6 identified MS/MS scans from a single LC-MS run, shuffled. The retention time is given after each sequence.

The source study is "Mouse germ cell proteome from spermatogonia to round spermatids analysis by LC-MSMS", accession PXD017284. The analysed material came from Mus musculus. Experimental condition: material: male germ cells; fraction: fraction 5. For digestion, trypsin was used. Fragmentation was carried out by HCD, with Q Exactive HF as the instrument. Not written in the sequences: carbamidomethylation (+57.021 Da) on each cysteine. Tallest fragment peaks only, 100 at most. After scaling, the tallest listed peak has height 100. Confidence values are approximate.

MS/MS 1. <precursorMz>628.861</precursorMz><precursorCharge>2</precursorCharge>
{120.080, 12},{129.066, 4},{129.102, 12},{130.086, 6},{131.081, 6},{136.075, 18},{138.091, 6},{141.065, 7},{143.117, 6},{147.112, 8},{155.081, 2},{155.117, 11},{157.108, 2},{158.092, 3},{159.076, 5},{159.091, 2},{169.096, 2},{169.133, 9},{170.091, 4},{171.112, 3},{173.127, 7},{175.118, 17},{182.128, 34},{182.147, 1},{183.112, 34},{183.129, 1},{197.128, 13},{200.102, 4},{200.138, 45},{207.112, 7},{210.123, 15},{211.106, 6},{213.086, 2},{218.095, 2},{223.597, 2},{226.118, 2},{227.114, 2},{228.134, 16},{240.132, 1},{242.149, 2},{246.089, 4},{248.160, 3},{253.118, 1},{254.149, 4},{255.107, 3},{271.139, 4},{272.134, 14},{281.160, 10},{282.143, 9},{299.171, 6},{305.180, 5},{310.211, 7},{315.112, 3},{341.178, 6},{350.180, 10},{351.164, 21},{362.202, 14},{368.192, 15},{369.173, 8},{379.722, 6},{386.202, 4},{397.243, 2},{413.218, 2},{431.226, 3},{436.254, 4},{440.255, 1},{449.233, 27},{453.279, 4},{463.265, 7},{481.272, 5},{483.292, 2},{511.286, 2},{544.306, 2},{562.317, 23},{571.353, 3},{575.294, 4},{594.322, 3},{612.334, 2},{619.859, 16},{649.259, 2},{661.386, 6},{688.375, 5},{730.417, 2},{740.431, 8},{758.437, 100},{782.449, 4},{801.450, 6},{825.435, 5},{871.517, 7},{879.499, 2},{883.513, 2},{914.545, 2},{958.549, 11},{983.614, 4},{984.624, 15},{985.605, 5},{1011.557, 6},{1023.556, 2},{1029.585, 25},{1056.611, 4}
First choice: QVASIPVLSGGTK, 99%
Peak identities: 129.102 is y_1-H2O | 130.086 is y_1-NH3 | 131.081 is internal-AS-CO | 141.065 is internal-AS-H2O | 143.117 is internal-VA-CO | 147.112 is y_1 | 159.076 is internal-AS | 169.133 is internal-PV-CO | 171.112 is internal-VA | 197.128 is internal-PV | 200.138 is a_2 | 210.123 is b_2-H2O | 211.106 is b_2-NH3 | 228.134 is b_2 | 248.160 is y_2 | 281.160 is b_3-H2O | 282.143 is b_3-NH3 | 299.171 is b_3 | 305.180 is y_3 | 310.211 is internal-IPV | 362.202 is y_4 | 368.192 is b_4-H2O | 369.173 is b_4-NH3 | 379.722 is y_8++ | 386.202 is b_4 | 397.243 is internal-SIPV | 431.226 is y_5-H2O | 449.233 is y_5 | 481.272 is b_5-H2O | 511.286 is internal-PVLSGG | 544.306 is y_6-H2O | 562.317 is y_6 | 619.859 is parent-H2O++ | 661.386 is y_7 | 740.431 is y_8-H2O | 758.437 is y_8 | 871.517 is y_9 | 958.549 is y_10 | 1029.585 is y_11
RT: 51.5 min

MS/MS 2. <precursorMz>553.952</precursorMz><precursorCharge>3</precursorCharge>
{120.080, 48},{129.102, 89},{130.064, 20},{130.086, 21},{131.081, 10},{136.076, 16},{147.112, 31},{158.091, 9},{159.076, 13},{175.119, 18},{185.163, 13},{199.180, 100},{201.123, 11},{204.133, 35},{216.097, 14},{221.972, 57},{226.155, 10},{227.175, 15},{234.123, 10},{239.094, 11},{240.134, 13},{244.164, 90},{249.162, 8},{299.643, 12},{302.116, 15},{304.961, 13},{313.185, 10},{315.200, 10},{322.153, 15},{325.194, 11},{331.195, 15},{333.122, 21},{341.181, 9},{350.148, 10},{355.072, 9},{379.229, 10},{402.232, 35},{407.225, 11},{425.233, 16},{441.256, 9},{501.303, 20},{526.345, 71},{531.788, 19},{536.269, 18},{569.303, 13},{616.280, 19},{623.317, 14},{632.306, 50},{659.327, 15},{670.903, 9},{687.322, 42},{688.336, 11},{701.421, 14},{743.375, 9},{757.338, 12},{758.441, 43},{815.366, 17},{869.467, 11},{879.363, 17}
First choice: RPAM[Oxidation]GSASQGSLVSAPK, 99%
Peak identities: 129.102 is y_1-H2O | 130.086 is y_1-NH3 | 147.112 is y_1 | 216.097 is internal-GSA | 226.155 is y_2-H2O | 244.164 is y_2 | 299.643 is b_6-H2O++ | 315.200 is y_3 | 325.194 is b_3 | 402.232 is y_4 | 501.303 is y_5 | 616.280 is b_6 | 659.327 is y_14-H2O++ | 687.322 is b_7 | 701.421 is y_7 | 743.375 is y_16-H2O++ | 757.338 is b_8-NH3 | 758.441 is y_8 | 869.467 is y_9-NH3
RT: 22.2 min

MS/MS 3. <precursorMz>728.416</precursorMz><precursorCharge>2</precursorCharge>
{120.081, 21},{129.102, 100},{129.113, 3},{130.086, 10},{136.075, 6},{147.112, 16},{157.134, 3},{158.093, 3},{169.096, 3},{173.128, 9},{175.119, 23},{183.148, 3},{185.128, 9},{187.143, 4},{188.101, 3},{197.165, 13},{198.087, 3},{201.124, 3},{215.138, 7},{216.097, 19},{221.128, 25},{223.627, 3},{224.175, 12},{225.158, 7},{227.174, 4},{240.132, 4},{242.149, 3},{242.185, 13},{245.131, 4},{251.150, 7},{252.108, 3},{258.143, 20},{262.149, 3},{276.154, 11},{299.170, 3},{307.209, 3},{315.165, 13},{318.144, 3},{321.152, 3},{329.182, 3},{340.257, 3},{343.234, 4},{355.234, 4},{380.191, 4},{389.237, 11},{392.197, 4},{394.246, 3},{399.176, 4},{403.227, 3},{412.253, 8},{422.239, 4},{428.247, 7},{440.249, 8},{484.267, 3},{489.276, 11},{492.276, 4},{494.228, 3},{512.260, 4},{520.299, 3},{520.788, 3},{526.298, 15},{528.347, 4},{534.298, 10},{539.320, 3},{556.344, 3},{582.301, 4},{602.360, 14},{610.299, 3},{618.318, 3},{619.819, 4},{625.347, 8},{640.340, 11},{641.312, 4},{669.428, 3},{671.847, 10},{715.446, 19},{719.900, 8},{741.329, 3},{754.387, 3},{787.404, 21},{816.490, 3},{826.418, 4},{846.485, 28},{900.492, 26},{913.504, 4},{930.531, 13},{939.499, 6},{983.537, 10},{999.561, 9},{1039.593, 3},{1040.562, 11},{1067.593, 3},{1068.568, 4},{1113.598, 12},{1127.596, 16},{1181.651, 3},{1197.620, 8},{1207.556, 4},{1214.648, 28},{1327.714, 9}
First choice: KLTNVLFNHLEK, 99%
Peak identities: 120.081 is F immonium | 129.102 is y_1-H2O | 130.086 is y_1-NH3 | 147.112 is y_1 | 224.175 is b_2-H2O | 225.158 is b_2-NH3 | 242.185 is b_2 | 258.143 is y_2-H2O | 276.154 is y_2 | 315.165 is internal-TNV | 343.234 is b_3 | 380.191 is internal-HLE | 389.237 is y_3 | 399.176 is internal-FNH | 428.247 is internal-LTNV | 440.249 is b_4-NH3 | 512.260 is internal-LFNH | 526.298 is y_4 | 528.347 is a_5 | 534.298 is b_9++ | 539.320 is b_5-NH3 | 556.344 is b_5 | 640.340 is y_5 | 669.428 is b_6 | 719.900 is parent-NH3++ | 787.404 is y_6 | 816.490 is b_7 | 900.492 is y_7 | 913.504 is b_8-NH3 | 930.531 is b_8 | 999.561 is y_8 | 1067.593 is b_9 | 1113.598 is y_9 | 1197.620 is y_10-NH3 | 1214.648 is y_10 | 1327.714 is y_11
Likely co-fragmented peptide: LSQSGHMLLNLSR (2+, m/z 728.39): 175.119 is y_1 | 201.124 is b_2 | 262.149 is y_2 | 329.182 is b_3 | 489.276 is y_4 | 602.360 is y_5 | 715.446 is y_6 | 741.329 is b_7 | 846.485 is y_7 | 983.537 is y_8 | 1040.562 is y_9 | 1127.596 is y_10
RT: 47.3 min

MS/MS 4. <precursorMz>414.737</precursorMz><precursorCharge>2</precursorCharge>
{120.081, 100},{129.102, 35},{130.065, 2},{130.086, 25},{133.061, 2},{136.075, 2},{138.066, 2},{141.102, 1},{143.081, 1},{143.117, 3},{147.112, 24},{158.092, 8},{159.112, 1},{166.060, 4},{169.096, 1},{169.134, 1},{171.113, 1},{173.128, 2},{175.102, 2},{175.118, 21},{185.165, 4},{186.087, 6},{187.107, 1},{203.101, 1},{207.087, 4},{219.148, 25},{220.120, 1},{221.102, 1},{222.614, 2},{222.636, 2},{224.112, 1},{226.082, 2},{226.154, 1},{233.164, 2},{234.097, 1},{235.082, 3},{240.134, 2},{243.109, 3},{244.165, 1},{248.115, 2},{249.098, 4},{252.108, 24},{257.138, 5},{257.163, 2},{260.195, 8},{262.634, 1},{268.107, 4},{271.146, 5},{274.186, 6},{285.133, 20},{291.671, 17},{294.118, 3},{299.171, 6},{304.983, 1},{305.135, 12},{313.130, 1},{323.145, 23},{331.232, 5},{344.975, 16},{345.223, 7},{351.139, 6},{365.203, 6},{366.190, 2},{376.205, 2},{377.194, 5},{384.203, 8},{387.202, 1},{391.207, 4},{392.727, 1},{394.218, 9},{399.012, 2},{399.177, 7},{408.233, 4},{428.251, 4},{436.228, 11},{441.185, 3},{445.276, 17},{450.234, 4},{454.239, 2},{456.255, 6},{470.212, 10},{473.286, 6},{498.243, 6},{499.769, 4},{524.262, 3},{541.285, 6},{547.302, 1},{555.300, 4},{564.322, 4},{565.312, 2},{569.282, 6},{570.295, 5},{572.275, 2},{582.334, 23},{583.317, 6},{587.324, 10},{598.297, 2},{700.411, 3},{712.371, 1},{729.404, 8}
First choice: VFHNALK, 99%
Peak identities: 120.081 is F immonium | 129.102 is y_1-H2O | 130.086 is y_1-NH3 | 147.112 is y_1 | 158.092 is internal-NA-CO | 186.087 is internal-NA | 219.148 is a_2 | 224.112 is internal-HN-CO | 252.108 is internal-HN | 257.138 is internal-FH-CO | 260.195 is y_2 | 285.133 is internal-FH | 291.671 is y_5++ | 299.171 is internal-NAL | 323.145 is internal-HNA | 331.232 is y_3 | 365.203 is y_6++ | 366.190 is b_3-H2O | 384.203 is b_3 | 399.177 is internal-FHN | 428.251 is y_4-NH3 | 436.228 is internal-HNAL | 445.276 is y_4 | 470.212 is internal-FHNA | 498.243 is b_4 | 541.285 is a_5 | 565.312 is y_5-NH3 | 569.282 is b_5 | 582.334 is y_5 | 712.371 is y_6-NH3 | 729.404 is y_6
RT: 18.7 min

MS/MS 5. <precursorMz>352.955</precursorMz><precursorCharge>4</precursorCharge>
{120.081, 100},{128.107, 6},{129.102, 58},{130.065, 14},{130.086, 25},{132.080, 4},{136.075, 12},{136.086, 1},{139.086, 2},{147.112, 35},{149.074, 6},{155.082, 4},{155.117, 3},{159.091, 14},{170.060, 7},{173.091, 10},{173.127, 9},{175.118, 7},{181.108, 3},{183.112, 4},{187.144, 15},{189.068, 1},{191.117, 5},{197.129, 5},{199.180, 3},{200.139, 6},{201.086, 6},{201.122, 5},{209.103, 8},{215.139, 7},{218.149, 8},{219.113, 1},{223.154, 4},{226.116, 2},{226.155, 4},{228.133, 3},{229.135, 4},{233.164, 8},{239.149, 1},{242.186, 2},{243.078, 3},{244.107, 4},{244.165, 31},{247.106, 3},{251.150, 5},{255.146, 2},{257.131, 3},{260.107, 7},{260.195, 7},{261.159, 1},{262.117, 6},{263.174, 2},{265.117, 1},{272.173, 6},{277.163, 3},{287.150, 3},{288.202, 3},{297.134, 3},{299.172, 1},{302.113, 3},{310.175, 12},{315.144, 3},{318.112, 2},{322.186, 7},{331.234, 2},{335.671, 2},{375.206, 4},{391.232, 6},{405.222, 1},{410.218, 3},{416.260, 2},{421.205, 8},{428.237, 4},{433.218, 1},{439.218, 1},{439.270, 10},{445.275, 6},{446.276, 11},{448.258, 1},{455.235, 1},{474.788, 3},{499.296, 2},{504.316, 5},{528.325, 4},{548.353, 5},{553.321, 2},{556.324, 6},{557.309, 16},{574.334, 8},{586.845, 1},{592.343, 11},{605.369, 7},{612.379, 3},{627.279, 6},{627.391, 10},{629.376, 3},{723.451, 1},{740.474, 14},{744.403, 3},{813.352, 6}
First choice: FAELAHLVRPQK, 98%
Peak identities: 120.081 is F immonium | 129.102 is y_1-H2O | 130.086 is y_1-NH3 | 147.112 is y_1 | 191.117 is a_2 | 219.113 is b_2 | 322.186 is internal-LAH | 439.270 is y_7++ | 474.788 is y_8++ | 528.325 is y_4 | 586.845 is y_10-H2O++ | 627.391 is y_5 | 723.451 is y_6-NH3 | 740.474 is y_6
RT: 41.8 min

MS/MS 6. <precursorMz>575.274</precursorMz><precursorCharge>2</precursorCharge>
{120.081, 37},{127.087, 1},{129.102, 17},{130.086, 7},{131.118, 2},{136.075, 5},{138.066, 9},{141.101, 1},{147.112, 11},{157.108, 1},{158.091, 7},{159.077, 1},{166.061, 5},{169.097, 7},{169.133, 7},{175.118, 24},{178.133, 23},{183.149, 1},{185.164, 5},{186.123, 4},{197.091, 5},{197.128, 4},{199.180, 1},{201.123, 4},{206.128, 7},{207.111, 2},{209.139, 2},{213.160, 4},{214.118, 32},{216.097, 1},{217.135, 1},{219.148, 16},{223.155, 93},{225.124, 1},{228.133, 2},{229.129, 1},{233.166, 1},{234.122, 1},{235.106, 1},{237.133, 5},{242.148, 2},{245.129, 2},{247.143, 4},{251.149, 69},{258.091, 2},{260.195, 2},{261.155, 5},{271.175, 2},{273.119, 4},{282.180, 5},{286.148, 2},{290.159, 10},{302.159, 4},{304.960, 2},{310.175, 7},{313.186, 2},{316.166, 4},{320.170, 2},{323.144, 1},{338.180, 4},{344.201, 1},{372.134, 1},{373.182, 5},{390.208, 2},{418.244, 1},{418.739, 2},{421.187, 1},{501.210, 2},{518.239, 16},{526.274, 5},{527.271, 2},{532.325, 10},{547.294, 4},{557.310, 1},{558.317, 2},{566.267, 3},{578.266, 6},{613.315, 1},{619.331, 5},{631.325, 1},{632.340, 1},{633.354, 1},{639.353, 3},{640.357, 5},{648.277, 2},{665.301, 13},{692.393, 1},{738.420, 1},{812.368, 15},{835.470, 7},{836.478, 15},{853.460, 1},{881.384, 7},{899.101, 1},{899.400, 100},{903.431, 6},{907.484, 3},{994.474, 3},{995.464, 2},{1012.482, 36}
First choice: HLSFSGMSGAR, 99%
Peak identities: 120.081 is F immonium | 157.108 is y_1-H2O | 158.091 is y_1-NH3 | 175.118 is y_1 | 201.123 is internal-LS | 207.111 is internal-SF-CO | 216.097 is internal-SGA | 223.155 is a_2 | 229.129 is y_2-NH3 | 235.106 is internal-SF | 251.149 is b_2 | 286.148 is y_3-NH3 | 320.170 is b_3-H2O | 338.180 is b_3 | 373.182 is y_4-NH3 | 390.208 is y_4 | 566.267 is parent-H2O++ | 578.266 is y_6 | 648.277 is y_7-NH3 | 665.301 is y_7 | 812.368 is y_8 | 881.384 is y_9-H2O | 899.400 is y_9 | 994.474 is y_10-H2O | 995.464 is y_10-NH3 | 1012.482 is y_10
Likely co-fragmented peptide: VNVPVIGGHAGK (2+, m/z 574.33): 147.112 is y_1 | 214.118 is b_2 | 313.186 is b_3 | 526.274 is y_6 | 639.353 is y_7 | 738.420 is y_8 | 835.470 is y_9
RT: 34.4 min